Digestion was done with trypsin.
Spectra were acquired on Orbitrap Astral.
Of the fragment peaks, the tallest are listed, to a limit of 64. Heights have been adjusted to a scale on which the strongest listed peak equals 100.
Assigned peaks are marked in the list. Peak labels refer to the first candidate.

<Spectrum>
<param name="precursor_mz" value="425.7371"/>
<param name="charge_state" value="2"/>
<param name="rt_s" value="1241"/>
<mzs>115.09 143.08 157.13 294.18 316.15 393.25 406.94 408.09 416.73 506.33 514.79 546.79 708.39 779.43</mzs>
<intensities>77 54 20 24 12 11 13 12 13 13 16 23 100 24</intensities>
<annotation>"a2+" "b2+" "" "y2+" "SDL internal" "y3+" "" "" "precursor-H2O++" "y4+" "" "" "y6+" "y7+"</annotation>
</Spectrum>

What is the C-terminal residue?
Lysine (K).

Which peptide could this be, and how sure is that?
AASDLVFK
Confidence: 99%
Could also be: -